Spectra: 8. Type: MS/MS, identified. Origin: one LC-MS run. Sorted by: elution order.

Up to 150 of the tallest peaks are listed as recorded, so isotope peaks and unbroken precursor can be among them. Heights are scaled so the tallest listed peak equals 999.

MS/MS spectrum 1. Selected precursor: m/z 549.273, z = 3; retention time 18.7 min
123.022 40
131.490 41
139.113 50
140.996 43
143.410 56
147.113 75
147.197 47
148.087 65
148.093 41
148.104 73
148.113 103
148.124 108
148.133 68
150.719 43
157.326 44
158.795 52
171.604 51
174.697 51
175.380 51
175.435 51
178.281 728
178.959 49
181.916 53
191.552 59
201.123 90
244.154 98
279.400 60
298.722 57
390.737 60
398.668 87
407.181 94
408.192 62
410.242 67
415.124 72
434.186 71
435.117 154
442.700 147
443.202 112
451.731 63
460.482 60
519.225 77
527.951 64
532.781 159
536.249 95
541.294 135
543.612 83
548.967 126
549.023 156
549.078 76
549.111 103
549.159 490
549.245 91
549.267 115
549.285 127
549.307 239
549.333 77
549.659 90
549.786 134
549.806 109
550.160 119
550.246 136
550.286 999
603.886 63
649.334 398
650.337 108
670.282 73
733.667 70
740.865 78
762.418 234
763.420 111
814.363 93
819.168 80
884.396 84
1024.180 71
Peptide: TIHAEM[+15.9949]NAILQC[+71.0371]SK 0.90
Peak labels: 147.11: y1 | 408.19: y3 | 536.25: y4 | 649.33: y5 | 762.42: y6 | 407.18: b7^2 | 884.40: b8 | 442.70: b8^2 | 519.23: y4-NH3 | 398.67: b7-NH3^2 | 434.19: b8-NH3^2 | 443.20: b8^2 isotope | 650.34: y5 isotope | 763.42: y6 isotope

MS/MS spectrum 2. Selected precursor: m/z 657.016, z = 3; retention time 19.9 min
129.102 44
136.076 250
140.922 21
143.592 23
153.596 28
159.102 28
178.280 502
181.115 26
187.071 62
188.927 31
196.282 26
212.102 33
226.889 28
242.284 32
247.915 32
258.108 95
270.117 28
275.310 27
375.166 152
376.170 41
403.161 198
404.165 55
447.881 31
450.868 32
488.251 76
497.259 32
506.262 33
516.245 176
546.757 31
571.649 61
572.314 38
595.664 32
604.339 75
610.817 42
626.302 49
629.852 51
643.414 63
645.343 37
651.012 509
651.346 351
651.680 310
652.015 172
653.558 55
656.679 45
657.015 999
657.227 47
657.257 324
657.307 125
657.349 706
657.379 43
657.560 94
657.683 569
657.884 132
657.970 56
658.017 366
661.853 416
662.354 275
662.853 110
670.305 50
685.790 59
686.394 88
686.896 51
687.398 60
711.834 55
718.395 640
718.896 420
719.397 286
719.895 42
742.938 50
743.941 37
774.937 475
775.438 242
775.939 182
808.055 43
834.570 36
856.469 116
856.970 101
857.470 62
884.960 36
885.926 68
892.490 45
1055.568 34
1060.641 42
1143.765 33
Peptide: EGAYLIDM[Oxidation]TTSKPSLAKK 0.90
Calculated monoisotopic mass: 1968.0238 Da
Peak labels: 643.41: y6 | 1060.64: y10 | 604.34: y11^2 | 661.85: y12^2 | 718.40: y13^2 | 774.94: y14^2 | 856.47: y15^2 | 187.07: b2 | 258.11: b3 | 129.10: y1-H2O | 629.85: y12-CH4SO^2 | 686.39: y13-CH4SO^2 | 742.94: y14-CH4SO^2 | 403.16: b4-H2O | 516.25: b5-H2O | 651.01: p-H2O^3 | 657.02: p^3 | 136.08: imm. Y | 404.17: b4-H2O isotope | 651.35: p-H2O^3 isotope | 651.68: p-H2O^3 2nd isotope | 652.02: p-H2O^3 3rd isotope | 662.35: y12^2 isotope | 662.85: y12^2 2nd isotope | 686.90: y13-CH4SO^2 isotope | 687.40: y13-CH4SO^2 2nd isotope | 718.90: y13^2 isotope | 719.40: y13^2 2nd isotope | 719.90: y13^2 3rd isotope | 775.44: y14^2 isotope | 775.94: y14^2 2nd isotope | 856.97: y15^2 isotope | 857.47: y15^2 2nd isotope

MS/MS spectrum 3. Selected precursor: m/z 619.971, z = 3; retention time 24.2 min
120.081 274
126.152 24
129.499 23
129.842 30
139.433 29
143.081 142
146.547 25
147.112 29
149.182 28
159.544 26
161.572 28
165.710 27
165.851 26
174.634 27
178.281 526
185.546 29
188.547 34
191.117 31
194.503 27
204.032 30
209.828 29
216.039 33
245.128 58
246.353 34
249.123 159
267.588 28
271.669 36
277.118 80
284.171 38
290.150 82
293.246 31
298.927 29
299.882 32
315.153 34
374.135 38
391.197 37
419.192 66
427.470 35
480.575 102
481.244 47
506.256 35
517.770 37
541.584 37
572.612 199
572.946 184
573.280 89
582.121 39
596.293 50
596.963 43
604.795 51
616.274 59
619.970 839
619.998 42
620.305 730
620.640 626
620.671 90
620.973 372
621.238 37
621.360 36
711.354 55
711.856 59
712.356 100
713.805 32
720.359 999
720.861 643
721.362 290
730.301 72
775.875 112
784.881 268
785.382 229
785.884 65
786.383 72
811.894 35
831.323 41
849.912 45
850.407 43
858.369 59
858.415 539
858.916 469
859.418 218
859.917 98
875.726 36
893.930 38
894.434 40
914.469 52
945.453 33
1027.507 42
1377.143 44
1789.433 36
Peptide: AAFEPIRETLDSDEHK 0.99
Calculated monoisotopic mass: 1856.8905 Da
Peak labels: 147.11: y1 | 284.17: y2 | 730.30: y6 | 720.36: y12^2 | 784.88: y13^2 | 858.42: y14^2 | 572.61: y14^3 | 893.93: y15^2 | 596.29: y15^3 | 143.08: b2 | 290.15: b3 | 419.19: b4 | 914.47: b8 | 711.35: y12-H2O^2 | 775.88: y13-H2O^2 | 391.20: a4 | 619.97: p^3 | 249.12: FE-CO internal | 277.12: FE internal | 120.08: imm. F | 572.95: y14^3 isotope | 573.28: y14^3 2nd isotope | 620.31: p^3 isotope | 620.64: p^3 2nd isotope | 620.97: p^3 3rd isotope | 711.86: y12-H2O^2 isotope | 712.36: y12-H2O^2 2nd isotope | 720.86: y12^2 isotope | 721.36: y12^2 2nd isotope | 785.38: y13^2 isotope | 785.88: y13^2 2nd isotope | 786.38: y13^2 3rd isotope | 858.92: y14^2 isotope | 859.42: y14^2 2nd isotope | 859.92: y14^2 3rd isotope | 894.43: y15^2 isotope

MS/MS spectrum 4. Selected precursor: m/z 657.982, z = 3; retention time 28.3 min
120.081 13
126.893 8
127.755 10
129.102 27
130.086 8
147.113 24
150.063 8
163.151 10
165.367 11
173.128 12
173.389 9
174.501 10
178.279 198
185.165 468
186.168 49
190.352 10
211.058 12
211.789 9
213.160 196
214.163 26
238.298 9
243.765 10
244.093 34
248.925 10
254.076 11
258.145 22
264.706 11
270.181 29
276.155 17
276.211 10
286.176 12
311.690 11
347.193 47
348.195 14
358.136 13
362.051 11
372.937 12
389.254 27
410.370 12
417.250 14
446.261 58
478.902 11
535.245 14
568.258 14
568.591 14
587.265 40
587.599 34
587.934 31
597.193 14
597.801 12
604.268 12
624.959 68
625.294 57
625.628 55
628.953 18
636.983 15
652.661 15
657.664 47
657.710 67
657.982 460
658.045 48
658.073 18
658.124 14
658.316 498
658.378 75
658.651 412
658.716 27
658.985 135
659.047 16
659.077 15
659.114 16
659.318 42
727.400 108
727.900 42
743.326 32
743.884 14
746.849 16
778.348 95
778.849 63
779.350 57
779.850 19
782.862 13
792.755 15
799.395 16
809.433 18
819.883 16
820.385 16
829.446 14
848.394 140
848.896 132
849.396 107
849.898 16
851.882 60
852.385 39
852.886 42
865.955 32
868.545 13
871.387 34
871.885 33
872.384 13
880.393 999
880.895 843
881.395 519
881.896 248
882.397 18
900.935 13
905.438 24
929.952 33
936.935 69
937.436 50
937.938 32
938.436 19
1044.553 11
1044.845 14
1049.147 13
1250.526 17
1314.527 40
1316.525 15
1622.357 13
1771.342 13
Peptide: VIGFC[+71.0371]RPEQM[+15.9949]YDVAEK 0.90
Peak labels: 147.11: y1 | 276.16: y2 | 347.19: y3 | 446.26: y4 | 871.39: y7 | 778.35: y12^2 | 851.88: y13^2 | 568.26: y13^3 | 880.39: y14^2 | 587.27: y14^3 | 936.94: y15^2 | 624.96: y15^3 | 213.16: b2 | 270.18: b3 | 417.25: b4 | 129.10: y1-H2O | 130.09: y1-NH3 | 258.15: y2-H2O | 604.27: y10-H2O^2 | 819.88: y13-CH4SO^2 | 848.39: y14-CH4SO^2 | 185.17: a2 | 389.25: a4 | 657.98: p^3 | 535.25: GFC[+71.0371]R internal | 120.08: imm. F | 186.17: a2 isotope | 214.16: b2 isotope | 348.20: y3 isotope | 568.59: y13^3 isotope | 587.60: y14^3 isotope | 587.93: y14^3 2nd isotope | 625.29: y15^3 isotope | 625.63: y15^3 2nd isotope | 778.85: y12^2 isotope | 779.35: y12^2 2nd isotope | 779.85: y12^2 3rd isotope | 820.39: y13-CH4SO^2 isotope | 848.90: y14-CH4SO^2 isotope | 849.40: y14-CH4SO^2 2nd isotope | 849.90: y14-CH4SO^2 3rd isotope | 852.39: y13^2 isotope | 852.89: y13^2 2nd isotope | 872.38: y7 isotope | 880.90: y14^2 isotope | 881.40: y14^2 2nd isotope | 881.90: y14^2 3rd isotope | 937.44: y15^2 isotope | 937.94: y15^2 2nd isotope | 938.44: y15^2 3rd isotope

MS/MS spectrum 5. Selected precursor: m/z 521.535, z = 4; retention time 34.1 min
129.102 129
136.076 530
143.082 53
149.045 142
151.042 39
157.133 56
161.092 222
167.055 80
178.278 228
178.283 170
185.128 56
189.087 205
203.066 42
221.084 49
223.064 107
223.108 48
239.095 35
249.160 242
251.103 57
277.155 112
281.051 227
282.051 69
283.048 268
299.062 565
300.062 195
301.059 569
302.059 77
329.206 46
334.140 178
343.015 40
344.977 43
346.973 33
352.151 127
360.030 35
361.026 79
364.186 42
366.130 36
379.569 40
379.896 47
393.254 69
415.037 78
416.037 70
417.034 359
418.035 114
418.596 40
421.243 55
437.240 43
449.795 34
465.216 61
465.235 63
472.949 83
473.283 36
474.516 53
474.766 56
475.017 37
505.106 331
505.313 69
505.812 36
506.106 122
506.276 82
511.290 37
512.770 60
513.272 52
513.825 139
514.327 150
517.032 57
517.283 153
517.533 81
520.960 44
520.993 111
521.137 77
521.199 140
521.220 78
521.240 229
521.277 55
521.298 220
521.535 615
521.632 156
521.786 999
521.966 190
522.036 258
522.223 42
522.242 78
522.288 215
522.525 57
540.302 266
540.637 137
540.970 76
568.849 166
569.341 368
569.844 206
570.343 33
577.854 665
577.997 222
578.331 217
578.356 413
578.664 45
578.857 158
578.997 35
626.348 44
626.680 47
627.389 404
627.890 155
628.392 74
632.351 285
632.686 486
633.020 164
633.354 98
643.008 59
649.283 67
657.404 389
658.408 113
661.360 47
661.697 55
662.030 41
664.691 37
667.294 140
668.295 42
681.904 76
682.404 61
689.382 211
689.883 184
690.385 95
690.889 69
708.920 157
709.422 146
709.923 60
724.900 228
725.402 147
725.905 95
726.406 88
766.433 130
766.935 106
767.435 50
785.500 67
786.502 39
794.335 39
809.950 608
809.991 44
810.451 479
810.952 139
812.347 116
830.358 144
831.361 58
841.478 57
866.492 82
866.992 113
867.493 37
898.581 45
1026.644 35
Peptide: TSYLSDYVQQIKPSGIRK 0.99
Calculated monoisotopic mass: 2082.1110 Da
Peak labels: 657.40: y6 | 329.21: y6^2 | 785.50: y7 | 393.25: y7^2 | 898.58: y8 | 449.80: y8^2 | 1026.64: y9 | 513.83: y9^2 | 577.85: y10^2 | 627.39: y11^2 | 418.60: y11^3 | 708.92: y12^2 | 472.95: y12^3 | 766.43: y13^2 | 511.29: y13^3 | 809.95: y14^2 | 540.30: y14^3 | 866.49: y15^2 | 578.00: y15^3 | 632.35: y16^3 | 474.52: y16^4 | 661.36: y17^3 | 189.09: b2 | 352.15: b3 | 465.24: b4 | 667.29: b6 | 830.36: b7 | 129.10: y1-H2O | 505.31: y9-NH3^2 | 568.85: y10-H2O^2 | 569.34: y10-NH3^2 | 334.14: b3-H2O | 649.28: b6-H2O | 812.35: b7-H2O | 161.09: a2 | 437.24: a4 | 517.03: p-H2O^4 | 517.28: p-NH3^4 | 521.54: p^4 | 203.07: SD internal | 223.11: SY-CO internal | 249.16: YL-CO internal | 251.10: SY internal | 277.16: YL internal | 364.19: SYL internal | 366.13: SDY internal | 136.08: imm. Y | 473.28: y12^3 isotope | 474.77: y16^4 isotope | 475.02: y16^4 2nd isotope | 505.81: y9-NH3^2 isotope | 514.33: y9^2 isotope | 517.53: p-NH3^4 isotope | 521.79: p^4 isotope | 522.04: p^4 2nd isotope | 522.29: p^4 3rd isotope | 540.64: y14^3 isotope | 540.97: y14^3 2nd isotope | 569.84: y10-NH3^2 isotope | 570.34: y10-NH3^2 2nd isotope | 578.33: y15^3 isotope | 578.36: y10^2 isotope | 578.66: y15^3 2nd isotope | 578.86: y10^2 2nd isotope | 579.00: y15^3 3rd isotope | 627.89: y11^2 isotope | 628.39: y11^2 2nd isotope | 632.69: y16^3 isotope | 633.02: y16^3 2nd isotope | 633.35: y16^3 3rd isotope | 658.41: y6 isotope | 661.70: y17^3 isotope | 662.03: y17^3 2nd isotope | 668.30: b6 isotope | 709.42: y12^2 isotope | 709.92: y12^2 2nd isotope | 766.94: y13^2 isotope | 767.44: y13^2 2nd isotope | 786.50: y7 isotope | 810.45: y14^2 isotope | 810.95: y14^2 2nd isotope | 831.36: b7 isotope | 866.99: y15^2 isotope | 867.49: y15^2 2nd isotope

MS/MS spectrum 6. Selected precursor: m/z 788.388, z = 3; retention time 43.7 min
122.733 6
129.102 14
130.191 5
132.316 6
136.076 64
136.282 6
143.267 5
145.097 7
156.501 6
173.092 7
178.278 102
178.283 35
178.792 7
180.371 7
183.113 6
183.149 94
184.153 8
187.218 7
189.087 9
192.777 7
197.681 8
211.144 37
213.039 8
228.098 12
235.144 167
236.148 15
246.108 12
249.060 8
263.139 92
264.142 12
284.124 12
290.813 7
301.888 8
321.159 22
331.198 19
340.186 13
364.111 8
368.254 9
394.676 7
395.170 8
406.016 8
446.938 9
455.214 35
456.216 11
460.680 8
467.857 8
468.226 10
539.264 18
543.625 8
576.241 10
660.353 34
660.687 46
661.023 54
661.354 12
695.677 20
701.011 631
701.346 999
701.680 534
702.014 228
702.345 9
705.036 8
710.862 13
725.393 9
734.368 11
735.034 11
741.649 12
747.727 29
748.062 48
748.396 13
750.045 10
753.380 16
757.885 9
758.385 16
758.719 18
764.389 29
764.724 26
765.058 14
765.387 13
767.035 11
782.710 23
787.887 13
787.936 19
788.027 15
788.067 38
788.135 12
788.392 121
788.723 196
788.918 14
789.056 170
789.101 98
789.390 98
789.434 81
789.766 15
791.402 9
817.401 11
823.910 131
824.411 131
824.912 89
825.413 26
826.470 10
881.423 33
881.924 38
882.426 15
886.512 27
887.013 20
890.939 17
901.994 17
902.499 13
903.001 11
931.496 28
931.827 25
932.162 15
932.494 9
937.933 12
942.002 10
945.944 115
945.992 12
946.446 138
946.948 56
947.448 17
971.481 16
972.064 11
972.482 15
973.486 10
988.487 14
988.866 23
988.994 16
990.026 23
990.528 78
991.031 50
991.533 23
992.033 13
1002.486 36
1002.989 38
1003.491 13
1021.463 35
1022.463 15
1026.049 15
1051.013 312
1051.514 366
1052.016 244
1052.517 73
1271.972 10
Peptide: YVPIEDPEAFREQHLAFC[+71.0371]K 0.90
Peak labels: 321.16: y2 | 468.23: y3 | 539.26: y4 | 710.86: y11^2 | 823.91: y13^2 | 881.42: y14^2 | 945.94: y15^2 | 1002.49: y16^2 | 1051.01: y17^2 | 701.01: y17^3 | 263.14: b2 | 129.10: y1-H2O | 235.14: a2 | 782.71: p-NH3^3 | 788.39: p^3 | 340.19: PIE internal | 395.17: EQH internal | 455.21: PIED internal | 136.08: imm. Y | 236.15: a2 isotope | 264.14: b2 isotope | 456.22: PIED internal isotope | 701.35: y17^3 isotope | 701.68: y17^3 2nd isotope | 702.01: y17^3 3rd isotope | 788.72: p^3 isotope | 789.06: p^3 2nd isotope | 789.39: p^3 3rd isotope | 824.41: y13^2 isotope | 824.91: y13^2 2nd isotope | 825.41: y13^2 3rd isotope | 881.92: y14^2 isotope | 882.43: y14^2 2nd isotope | 946.45: y15^2 isotope | 946.95: y15^2 2nd isotope | 947.45: y15^2 3rd isotope | 1002.99: y16^2 isotope | 1003.49: y16^2 2nd isotope | 1051.51: y17^2 isotope | 1052.02: y17^2 2nd isotope | 1052.52: y17^2 3rd isotope

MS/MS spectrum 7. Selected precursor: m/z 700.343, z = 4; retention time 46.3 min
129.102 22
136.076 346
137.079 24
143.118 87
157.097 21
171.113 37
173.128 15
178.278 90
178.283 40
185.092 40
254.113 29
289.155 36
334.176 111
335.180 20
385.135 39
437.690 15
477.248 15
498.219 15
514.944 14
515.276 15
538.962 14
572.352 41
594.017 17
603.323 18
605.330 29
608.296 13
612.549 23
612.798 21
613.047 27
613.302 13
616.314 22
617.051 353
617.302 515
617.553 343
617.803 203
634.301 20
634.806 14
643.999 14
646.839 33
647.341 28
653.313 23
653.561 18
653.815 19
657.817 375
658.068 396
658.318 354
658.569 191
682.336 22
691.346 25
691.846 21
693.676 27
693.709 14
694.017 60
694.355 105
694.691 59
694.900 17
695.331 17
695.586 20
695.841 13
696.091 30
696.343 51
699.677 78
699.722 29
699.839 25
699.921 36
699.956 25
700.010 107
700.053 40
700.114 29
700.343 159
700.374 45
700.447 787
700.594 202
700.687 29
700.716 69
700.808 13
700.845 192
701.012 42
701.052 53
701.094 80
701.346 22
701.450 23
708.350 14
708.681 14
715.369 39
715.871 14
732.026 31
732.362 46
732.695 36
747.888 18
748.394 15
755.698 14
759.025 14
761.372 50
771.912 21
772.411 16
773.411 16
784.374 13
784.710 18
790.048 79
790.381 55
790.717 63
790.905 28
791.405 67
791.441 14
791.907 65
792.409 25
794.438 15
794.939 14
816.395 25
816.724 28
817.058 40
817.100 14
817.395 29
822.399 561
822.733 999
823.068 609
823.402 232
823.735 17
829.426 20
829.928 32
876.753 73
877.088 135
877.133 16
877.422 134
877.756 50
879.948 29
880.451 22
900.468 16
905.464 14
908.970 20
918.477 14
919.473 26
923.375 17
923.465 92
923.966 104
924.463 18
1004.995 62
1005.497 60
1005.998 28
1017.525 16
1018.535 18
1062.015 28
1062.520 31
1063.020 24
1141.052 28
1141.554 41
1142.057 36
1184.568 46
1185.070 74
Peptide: GIYPSSANYSTDLHSLGQYVQEGRR 0.99
Calculated monoisotopic mass: 2797.3420 Da
Peak labels: 603.32: y10^2 | 646.84: y11^2 | 715.37: y12^2 | 477.25: y12^3 | 771.91: y13^2 | 514.94: y13^3 | 829.43: y14^2 | 879.95: y15^2 | 923.47: y16^2 | 1005.00: y17^2 | 1062.02: y18^2 | 708.35: y18^3 | 732.03: y19^3 | 1141.05: y20^2 | 1184.57: y21^2 | 790.05: y21^3 | 822.40: y22^3 | 617.05: y22^4 | 876.75: y23^3 | 657.82: y23^4 | 171.11: b2 | 334.18: b3 | 1017.53: y8-H2O | 143.12: a2 | 696.09: p-NH3^4 | 700.34: p^4 | 136.08: imm. Y | 137.08: imm. Y isotope | 335.18: b3 isotope | 515.28: y13^3 isotope | 617.30: y22^4 isotope | 617.55: y22^4 2nd isotope | 617.80: y22^4 3rd isotope | 647.34: y11^2 isotope | 658.07: y23^4 isotope | 658.32: y23^4 2nd isotope | 658.57: y23^4 3rd isotope | 696.34: p-NH3^4 isotope | 700.59: p^4 isotope | 708.68: y18^3 isotope | 715.87: y12^2 isotope | 732.36: y19^3 isotope | 732.70: y19^3 2nd isotope | 772.41: y13^2 isotope | 790.38: y21^3 isotope | 790.72: y21^3 2nd isotope | 822.73: y22^3 isotope | 823.07: y22^3 2nd isotope | 823.40: y22^3 3rd isotope | 829.93: y14^2 isotope | 877.09: y23^3 isotope | 877.42: y23^3 2nd isotope | 877.76: y23^3 3rd isotope | 880.45: y15^2 isotope | 923.97: y16^2 isotope | 924.46: y16^2 2nd isotope | 1005.50: y17^2 isotope | 1006.00: y17^2 2nd isotope | 1018.54: y8-H2O isotope | 1062.52: y18^2 isotope | 1063.02: y18^2 2nd isotope | 1141.55: y20^2 isotope | 1142.06: y20^2 2nd isotope | 1185.07: y21^2 isotope

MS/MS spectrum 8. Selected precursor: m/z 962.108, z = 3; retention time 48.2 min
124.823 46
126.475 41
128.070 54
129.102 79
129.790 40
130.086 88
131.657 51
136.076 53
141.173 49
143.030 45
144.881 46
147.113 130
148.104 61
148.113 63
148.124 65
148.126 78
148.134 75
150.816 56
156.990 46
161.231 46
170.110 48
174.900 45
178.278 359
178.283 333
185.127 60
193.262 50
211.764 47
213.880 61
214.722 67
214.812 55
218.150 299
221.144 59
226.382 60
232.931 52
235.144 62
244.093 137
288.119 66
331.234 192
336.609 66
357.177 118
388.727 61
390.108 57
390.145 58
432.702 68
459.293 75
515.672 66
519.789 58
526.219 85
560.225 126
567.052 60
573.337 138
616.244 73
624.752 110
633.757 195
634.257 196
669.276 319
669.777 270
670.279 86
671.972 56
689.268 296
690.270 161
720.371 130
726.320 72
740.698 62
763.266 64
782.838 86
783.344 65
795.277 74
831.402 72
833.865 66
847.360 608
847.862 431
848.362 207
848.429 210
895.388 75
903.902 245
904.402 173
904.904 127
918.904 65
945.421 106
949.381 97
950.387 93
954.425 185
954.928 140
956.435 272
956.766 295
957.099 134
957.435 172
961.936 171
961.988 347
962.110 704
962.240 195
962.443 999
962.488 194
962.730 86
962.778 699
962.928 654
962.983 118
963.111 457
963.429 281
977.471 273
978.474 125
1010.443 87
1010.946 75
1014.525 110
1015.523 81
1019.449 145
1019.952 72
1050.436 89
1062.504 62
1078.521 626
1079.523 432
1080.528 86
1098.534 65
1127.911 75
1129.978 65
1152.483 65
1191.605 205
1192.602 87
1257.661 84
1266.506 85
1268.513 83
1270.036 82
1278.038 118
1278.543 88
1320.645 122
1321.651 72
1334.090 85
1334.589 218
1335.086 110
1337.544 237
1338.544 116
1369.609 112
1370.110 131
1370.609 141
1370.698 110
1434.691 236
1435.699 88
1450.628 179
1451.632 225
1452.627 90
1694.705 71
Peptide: C[+71.0371]RNDEPYTTDAINEITEQM[+15.9949]NQLAK 0.90
Peak labels: 147.11: y1 | 218.15: y2 | 331.23: y3 | 459.29: y4 | 573.34: y5 | 720.37: y6 | 848.43: y7 | 977.47: y8 | 1078.52: y9 | 1191.61: y10 | 1320.65: y11 | 1434.69: y12 | 1098.53: y19^2 | 560.23: b4 | 689.27: b5 | 949.38: b7 | 1050.44: b8 | 1266.51: b10 | 633.76: b10^2 | 1337.54: b11 | 669.28: b11^2 | 1450.63: b12 | 782.84: b13^2 | 847.36: b14^2 | 903.90: b15^2 | 954.43: b16^2 | 1334.09: b22^2 | 1369.61: b23^2 | 129.10: y1-H2O | 130.09: y1-NH3 | 831.40: y7-NH3 | 1014.53: y9-CH4SO | 1370.70: y12-CH4SO | 624.75: b10-H2O^2 | 895.39: b15-NH3^2 | 945.42: b16-H2O^2 | 1010.44: b17-NH3^2 | 956.44: p-NH3^3 | 962.11: p^3 | 185.13: AI internal | 244.09: NE internal | 288.12: TDA internal | 357.18: INE internal | 390.15: QM[+15.9949]N internal | 136.08: imm. Y | 634.26: b10^2 isotope | 669.78: b11^2 isotope | 670.28: b11^2 2nd isotope | 690.27: b5 isotope | 783.34: b13^2 isotope | 847.86: b14^2 isotope | 848.36: b14^2 2nd isotope | 904.40: b15^2 isotope | 904.90: b15^2 2nd isotope | 950.39: b7 isotope | 954.93: b16^2 isotope | 956.77: p-NH3^3 isotope | 957.10: p-NH3^3 2nd isotope | 957.44: p-NH3^3 3rd isotope | 962.44: p^3 isotope | 962.78: p^3 2nd isotope | 963.11: p^3 3rd isotope | 978.47: y8 isotope | 1010.95: b17-NH3^2 isotope | 1015.52: y9-CH4SO isotope | 1079.52: y9 isotope | 1080.53: y9 2nd isotope | 1192.60: y10 isotope | 1321.65: y11 isotope | 1334.59: b22^2 isotope | 1335.09: b22^2 2nd isotope | 1338.54: b11 isotope | 1370.11: b23^2 isotope | 1370.61: b23^2 2nd isotope | 1435.70: y12 isotope | 1451.63: b12 isotope | 1452.63: b12 2nd isotope

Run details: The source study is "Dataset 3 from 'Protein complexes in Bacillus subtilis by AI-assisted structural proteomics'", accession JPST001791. The sample material stems from Bacillus subtilis subsp. subtilis str. 168. In-cell crosslinking mass spectrometry with the cleavable crosslinker DSSO was used to map protein-protein interactions in Bacillus subtilis. For this dataset the soluble proteome of crosslinked cells was separated by protein size exclusion chromatography into pools, each digested, with crosslinked peptides enriched and fractionated by cation exchange and peptide size exclusion chromatography before LC-MS; results were used to validate AlphaFold-Multimer models. Cells crosslinked in suspension with DSSO, lysed; soluble proteome fractionated by protein SEC into pools; tryptic digestion; crosslinked peptides enriched by SCX and separated by peptide SEC; Orbitrap Fusion Lumos or Q Exactive HF LC-MS/MS. Recorded for this sample: strain: 168; material: cells, soluble proteome; treatment: in-cell crosslinking with DSSO; extract: crosslinked peptides enriched by cation exchange and size exclusion chromatography. The digestion used trypsin. Recorded on Orbitrap Fusion Lumos.